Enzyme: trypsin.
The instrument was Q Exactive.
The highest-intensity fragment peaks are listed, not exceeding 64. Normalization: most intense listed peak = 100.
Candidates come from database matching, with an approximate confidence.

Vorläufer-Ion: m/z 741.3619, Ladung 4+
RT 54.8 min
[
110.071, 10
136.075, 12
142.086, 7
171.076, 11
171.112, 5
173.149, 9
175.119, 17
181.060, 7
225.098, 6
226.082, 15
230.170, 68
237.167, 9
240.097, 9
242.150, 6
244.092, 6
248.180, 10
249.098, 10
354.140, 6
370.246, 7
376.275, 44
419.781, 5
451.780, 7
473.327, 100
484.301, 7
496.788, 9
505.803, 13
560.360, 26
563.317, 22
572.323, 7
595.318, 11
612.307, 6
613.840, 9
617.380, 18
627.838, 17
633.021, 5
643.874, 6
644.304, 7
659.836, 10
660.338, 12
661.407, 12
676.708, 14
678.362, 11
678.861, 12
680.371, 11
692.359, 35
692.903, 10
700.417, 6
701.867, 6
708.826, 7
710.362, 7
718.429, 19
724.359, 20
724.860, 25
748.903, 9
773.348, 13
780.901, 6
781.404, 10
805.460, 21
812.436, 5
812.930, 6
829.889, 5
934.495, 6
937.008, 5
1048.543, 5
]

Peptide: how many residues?
It has 20 residues.

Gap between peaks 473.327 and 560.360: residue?
Spacing 87.033 -> serine (S), residue mass 87.032.

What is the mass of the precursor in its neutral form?
From (m/z − 1.00728) × 4 we get 2961.418 Da.

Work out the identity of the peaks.
whole tag 230.170; y(2)²⁺ 237.167; y(1) 376.275; b(4)-H3PO4²⁺ 451.780; y(2) 473.327; y(3) 560.360; b(7)-H3PO4²⁺ 595.318; b(7)²⁺ 644.304; b(8)-H3PO4²⁺ 659.836; b(8)-H3PO4²⁺ M+1 660.338; y(4) 661.407; y(5)-H2O 700.417; b(8)²⁺ 708.826; y(5) 718.429; b(9)-H3PO4²⁺ 724.359; b(9)-H3PO4²⁺ M+1 724.860; b(9)²⁺ 773.348; b(10)-H3PO4²⁺ 780.901; b(10)-H3PO4²⁺ M+1 781.404; y(6) 805.460; b(10)²⁺ 829.889; y(7) 934.495; y(8) 1048.543

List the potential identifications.
[TMT6plex]-M[Oxidation]K[TMT6plex]S[Phospho]VGDDEELQQNESGTSPK[TMT6plex] [near certain]